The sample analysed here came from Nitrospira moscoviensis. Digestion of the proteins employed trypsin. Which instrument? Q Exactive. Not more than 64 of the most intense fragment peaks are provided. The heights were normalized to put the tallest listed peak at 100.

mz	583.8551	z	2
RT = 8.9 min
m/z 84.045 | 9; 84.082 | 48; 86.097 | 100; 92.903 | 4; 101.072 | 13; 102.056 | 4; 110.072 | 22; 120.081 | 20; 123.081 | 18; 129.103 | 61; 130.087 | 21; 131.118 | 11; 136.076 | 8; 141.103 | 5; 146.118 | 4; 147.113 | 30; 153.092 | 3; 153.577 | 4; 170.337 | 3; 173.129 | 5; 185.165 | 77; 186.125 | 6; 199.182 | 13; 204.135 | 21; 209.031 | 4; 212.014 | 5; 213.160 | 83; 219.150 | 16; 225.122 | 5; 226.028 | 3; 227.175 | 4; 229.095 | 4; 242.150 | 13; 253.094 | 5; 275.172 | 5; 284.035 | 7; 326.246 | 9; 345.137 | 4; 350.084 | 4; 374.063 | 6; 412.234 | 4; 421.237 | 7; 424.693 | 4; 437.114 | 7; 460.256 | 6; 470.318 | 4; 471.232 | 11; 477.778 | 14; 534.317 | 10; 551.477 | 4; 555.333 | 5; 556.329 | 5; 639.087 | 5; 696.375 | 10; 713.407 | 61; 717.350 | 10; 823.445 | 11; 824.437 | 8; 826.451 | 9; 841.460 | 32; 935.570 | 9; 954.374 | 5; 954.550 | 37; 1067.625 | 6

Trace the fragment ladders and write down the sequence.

Neutral precursor mass: 1165.696 Da, from m/z 583.8551 at charge 2+.

The y series goes from the C-terminus, and its starting value is water plus a proton (19.018):
y1 147.113: +128.095 = K
y2 204.135: +57.022 = G
y3 275.172: +71.037 = A
y5 460.256: +185.084 = tentatively A + N, or G + Q, order unknown
y7 713.407: +253.151 = tentatively P + R, order unknown
y8 841.460: +128.053 = Q
y9 954.550: +113.090 = L/I
y10 1067.625: +113.075 = L/I
From the last y ion to the intact peptide (MH+): 99.08 = V

b series, N-terminal residue first, counted from a proton (1.007):
b2 213.160: +212.153 = tentatively L/I + V, order unknown
b3 326.246: +113.086 = L/I

Partial sequence: VLLQ[gap 253.151][gap 185.084]AGK. L = Leu or Ile.

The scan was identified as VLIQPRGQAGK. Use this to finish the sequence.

253.151: PR, 253.154 by calculation
185.084: GQ, 185.080 by calculation
Calculated mass 1165.693 Da; observed 1165.696 Da.

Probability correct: 99%
Matched peaks: y1+ (147.113), y2+ (204.135), y3+ (275.172), y5+ (460.256), y7+ (713.407), y8+ (841.460), y8++ (421.237), y9+ (954.550), y9++ (477.778), y10+ (1067.625), y10++ (534.317), b2+ (213.160), b3+ (326.246), y1-H2O+ (129.103), y1-NH3+ (130.087), y2-H2O+ (186.125), y7-NH3+ (696.375), y8-NH3+ (824.437), a2+ (185.165), int LI-CO (199.182), int LI (227.175), int IQ (242.150), immonium Q-NH3 (84.045), immonium K-NH3 (84.082), immonium L/I (86.097), immonium Q (101.072)